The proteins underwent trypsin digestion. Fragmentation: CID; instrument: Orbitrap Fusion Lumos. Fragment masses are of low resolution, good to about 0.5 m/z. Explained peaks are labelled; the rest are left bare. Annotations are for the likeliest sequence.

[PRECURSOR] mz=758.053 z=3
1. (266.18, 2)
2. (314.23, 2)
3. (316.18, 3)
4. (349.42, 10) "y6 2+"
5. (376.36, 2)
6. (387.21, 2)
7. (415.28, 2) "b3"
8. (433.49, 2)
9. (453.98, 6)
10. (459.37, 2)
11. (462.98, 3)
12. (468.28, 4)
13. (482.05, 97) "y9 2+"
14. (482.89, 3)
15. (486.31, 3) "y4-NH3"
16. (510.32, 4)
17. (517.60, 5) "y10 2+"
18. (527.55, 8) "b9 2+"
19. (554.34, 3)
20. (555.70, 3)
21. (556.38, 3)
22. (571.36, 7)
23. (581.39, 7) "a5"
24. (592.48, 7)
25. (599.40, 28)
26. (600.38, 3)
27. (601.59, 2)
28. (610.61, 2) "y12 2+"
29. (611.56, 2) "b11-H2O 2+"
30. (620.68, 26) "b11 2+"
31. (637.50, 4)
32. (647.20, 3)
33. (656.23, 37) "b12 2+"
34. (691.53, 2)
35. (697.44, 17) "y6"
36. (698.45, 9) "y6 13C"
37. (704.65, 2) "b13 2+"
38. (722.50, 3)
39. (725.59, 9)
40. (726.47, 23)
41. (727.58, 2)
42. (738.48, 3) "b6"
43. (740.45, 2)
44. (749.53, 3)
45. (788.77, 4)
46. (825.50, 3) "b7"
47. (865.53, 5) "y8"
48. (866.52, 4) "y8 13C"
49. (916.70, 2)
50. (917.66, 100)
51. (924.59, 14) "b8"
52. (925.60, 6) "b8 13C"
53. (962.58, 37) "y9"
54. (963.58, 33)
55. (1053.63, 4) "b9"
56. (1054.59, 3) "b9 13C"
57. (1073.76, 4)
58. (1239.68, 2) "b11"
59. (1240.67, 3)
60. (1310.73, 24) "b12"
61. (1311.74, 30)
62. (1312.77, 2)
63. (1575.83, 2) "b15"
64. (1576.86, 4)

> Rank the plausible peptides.
(tmt)-AGGPPESVEGEAPPAPPEAQR (99%)

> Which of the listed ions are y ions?
y6, y8, y9, y10 and y12.

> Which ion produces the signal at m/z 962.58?
m/z 962.58, ion y9, the last 9 residues (PPAPPEAQR), charge 1+.

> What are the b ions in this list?
b3, b6, b7, b8, b9, b11, b12, b13 and b15.

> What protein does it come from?
Zinc finger and SCAN domain-containing protein 18 (ZSCAN18, Q8TBC5), residues 490 to 510.